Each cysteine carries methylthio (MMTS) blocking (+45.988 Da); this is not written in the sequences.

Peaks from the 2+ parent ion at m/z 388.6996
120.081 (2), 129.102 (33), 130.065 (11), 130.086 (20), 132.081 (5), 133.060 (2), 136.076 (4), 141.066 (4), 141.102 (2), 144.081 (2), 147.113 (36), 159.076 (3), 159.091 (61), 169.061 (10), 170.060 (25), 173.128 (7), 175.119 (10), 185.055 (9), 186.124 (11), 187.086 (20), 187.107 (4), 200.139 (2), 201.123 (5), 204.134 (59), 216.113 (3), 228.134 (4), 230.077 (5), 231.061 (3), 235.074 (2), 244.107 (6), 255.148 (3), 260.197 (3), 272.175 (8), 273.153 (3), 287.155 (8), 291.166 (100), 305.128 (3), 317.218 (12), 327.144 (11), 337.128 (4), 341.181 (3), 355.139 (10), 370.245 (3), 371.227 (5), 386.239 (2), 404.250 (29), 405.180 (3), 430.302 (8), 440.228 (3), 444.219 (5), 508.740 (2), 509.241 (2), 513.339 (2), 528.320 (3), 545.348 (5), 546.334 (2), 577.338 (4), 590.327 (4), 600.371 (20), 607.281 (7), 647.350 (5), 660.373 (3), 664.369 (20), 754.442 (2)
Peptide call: EGWISGK (near certain)
Modified residues: none
Mass error: -2.3 ppm
Bonds covered: 6 of 6
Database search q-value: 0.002
Organism: Marchantia polymorpha
Observed mass: 775.385 Da
Stretches of unproven order: none
Fragment assignments:
147.113  y1
204.134  y2
291.166  y3
404.250  y4
590.327  y5
647.350  y6
129.102  y1-H2O
130.086  y1-NH3
186.124  y2-H2O
187.107  y2-NH3
273.153  y3-H2O
386.239  y4-H2O
287.155  y5-NH3^2
169.061  b2-H2O
355.139  b3-H2O
159.076  a2
173.128  internal-IS-CO
201.123  internal-IS
216.113  internal-GW-CO
244.107  internal-GW
159.091  immonium W

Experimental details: Derived from Marchantia polymorpha. The protease used was trypsin. Fragmentation by HCD; spectra measured on Orbitrap Exploris 480.